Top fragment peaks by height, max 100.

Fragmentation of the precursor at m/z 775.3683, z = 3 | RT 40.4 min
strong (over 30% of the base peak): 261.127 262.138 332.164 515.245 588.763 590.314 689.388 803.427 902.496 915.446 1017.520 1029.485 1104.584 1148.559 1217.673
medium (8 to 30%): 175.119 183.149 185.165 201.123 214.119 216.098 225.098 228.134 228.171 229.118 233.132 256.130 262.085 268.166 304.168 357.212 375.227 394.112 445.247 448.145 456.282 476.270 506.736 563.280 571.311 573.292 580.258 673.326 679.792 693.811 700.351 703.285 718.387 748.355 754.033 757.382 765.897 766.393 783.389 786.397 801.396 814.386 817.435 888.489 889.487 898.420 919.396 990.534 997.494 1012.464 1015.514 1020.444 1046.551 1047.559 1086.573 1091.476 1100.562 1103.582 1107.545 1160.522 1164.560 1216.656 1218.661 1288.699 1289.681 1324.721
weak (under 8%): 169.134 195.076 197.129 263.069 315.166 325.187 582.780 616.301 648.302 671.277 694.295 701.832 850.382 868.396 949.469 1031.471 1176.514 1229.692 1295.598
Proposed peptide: KVEVDETNNM[Oxidation]MDVNVNTLDK (confidence 65%) or KVEVDETNNMM[Oxidation]DVNVNTLDK (confidence 25%)
The doubt is over which residue is modified.
Source protein: Uncharacterized protein (PSYICH_LOCUS1754, A0A9P0CJC7)
Location: 67-86
Neutral mass: 2323.083 Da
Fragment ions for the first candidate: y7 = 803.43; y9 = 1017.52; y5 = 590.31; y8 = 902.50; b9 = 1029.49; y10 = 1148.56; y6 = 689.39; b8 = 915.45; b9++ = 515.25; b10++ = 588.76; y2 = 262.14; y4 = 476.27; b6 = 700.35; int TN = 216.10; b4 = 456.28; b5 = 571.31; b7 = 801.40; b9-NH3 = 1012.46; y3 = 375.23; int VE-CO = 201.12; b3 = 357.21; int VE = 229.12; b12-NH3++ = 703.29; precursor-CH4SO+++ = 754.03; b10-NH3++ = 580.26; int VN = 214.12; y5-NH3 = 573.29; y7-NH3 = 786.40; b9-NH3++ = 506.74; b8-NH3 = 898.42; b7-H2O = 783.39; int M[Oxidation]MD = 394.11; int NM[Oxidation] = 262.09; b2 = 228.17; y15-H2O++ = 868.40; y11 = 1295.60; b10 = 1176.51; y11-CH4SO++ = 616.30; y11++ = 648.30; int VNT = 315.17

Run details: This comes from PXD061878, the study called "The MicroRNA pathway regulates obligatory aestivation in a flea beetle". The sample under study is from Psylliodes chrysocephalus. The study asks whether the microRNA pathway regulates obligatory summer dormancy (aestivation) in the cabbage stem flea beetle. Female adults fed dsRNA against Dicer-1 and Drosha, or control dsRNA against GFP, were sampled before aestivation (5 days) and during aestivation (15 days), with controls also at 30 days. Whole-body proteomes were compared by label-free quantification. Sample details: material: whole body, adult females (pool of 4). The proteins underwent trypsin digestion. Spectra were recorded on Q Exactive using HCD fragmentation.